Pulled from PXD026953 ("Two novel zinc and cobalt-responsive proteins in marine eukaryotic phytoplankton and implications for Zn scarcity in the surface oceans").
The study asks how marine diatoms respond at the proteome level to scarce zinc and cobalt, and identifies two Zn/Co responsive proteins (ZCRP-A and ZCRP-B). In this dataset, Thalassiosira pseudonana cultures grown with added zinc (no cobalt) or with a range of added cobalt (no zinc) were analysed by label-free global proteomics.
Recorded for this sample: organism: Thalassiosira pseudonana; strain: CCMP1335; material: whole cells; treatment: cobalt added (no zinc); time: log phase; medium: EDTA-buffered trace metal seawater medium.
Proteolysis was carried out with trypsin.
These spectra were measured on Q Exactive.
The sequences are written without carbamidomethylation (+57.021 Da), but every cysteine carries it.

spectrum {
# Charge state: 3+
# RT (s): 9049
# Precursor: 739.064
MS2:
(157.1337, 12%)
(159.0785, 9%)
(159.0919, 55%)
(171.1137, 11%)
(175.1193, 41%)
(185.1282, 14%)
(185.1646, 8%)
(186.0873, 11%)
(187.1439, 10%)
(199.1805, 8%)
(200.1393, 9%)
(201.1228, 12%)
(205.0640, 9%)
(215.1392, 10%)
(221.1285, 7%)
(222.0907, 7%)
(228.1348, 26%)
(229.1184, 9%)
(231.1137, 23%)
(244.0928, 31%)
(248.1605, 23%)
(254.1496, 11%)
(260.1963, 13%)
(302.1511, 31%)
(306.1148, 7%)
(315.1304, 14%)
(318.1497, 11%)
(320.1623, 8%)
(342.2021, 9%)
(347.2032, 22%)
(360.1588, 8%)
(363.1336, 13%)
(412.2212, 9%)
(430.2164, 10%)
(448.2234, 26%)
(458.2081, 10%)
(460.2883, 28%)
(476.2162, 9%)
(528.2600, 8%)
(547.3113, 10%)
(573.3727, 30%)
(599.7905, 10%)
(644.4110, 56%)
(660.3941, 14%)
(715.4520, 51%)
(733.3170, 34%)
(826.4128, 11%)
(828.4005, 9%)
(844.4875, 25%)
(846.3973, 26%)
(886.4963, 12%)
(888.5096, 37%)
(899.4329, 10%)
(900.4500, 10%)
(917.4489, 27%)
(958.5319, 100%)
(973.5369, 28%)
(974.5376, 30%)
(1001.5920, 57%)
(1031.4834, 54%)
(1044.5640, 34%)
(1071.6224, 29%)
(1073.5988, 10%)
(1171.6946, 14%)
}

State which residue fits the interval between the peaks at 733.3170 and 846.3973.
Gap: 113.0803 | Match: leucine or isoleucine (L/I) | Residue mass: 113.0841

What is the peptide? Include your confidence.
- TPGFSGADLANLLNEAAILATR (prob. 0.99)

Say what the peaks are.
157.1337 int(LA-CO), 171.1137 a2+, 175.1193 y1+, 185.1282 int(LA), 186.0873 int(AN), 201.1228 int(DL-CO), 228.1348 a3+, 229.1184 int(DL), 244.0928 int(NE), 302.1511 int(PGF), 315.1304 int(NEA), 347.2032 y3+, 460.2883 y4+, 573.3727 y5+, 644.4110 y6+, 715.4520 y7+, 733.3170 b8+, 828.4005 b9-H2O+, 844.4875 y8+, 846.3973 b9+, 899.4329 b10-H2O+, 917.4489 b10+, 958.5319 y9+, 1031.4834 b11+, 1071.6224 y10+

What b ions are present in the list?
b8, b9, b10 and b11.